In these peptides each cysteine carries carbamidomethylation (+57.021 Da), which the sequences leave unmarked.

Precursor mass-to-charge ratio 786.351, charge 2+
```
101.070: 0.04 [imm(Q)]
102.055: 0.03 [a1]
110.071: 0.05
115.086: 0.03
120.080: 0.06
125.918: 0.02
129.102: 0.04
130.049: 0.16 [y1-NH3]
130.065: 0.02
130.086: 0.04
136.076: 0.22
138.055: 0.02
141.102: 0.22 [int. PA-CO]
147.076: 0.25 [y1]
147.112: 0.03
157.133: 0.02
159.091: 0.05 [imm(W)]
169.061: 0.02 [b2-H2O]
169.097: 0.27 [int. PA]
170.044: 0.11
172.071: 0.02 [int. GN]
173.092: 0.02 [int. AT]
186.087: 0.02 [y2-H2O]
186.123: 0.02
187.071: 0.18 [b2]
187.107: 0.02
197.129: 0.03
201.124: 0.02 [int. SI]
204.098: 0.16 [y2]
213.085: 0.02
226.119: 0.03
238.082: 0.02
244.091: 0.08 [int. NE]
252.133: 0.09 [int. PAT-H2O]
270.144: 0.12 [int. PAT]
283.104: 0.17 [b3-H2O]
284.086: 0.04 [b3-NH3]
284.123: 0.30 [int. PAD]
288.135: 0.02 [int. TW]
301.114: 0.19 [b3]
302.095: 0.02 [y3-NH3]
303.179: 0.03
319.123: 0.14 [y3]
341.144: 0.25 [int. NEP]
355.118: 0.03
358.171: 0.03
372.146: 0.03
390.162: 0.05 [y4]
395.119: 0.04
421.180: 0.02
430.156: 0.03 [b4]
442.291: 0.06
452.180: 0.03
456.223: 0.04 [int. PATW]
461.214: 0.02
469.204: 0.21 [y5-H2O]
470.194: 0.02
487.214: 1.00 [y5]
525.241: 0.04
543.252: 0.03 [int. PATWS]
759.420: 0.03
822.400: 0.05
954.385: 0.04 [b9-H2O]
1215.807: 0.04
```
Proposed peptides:
#1 EGNEPATWSIPADGQ: very strong
Modified residues: none; Molecular formula: C67H98N18O26; Explained intensity: 77%; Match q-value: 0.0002; From protein: Cadherin domain-containing protein (HMPREF9195_00103, A0AA87THL0)

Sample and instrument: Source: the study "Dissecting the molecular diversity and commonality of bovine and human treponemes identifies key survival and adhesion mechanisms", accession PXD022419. Experimental condition: material: cell pellet. Digest: trypsin. The experiment used Q Exactive as its mass spectrometer.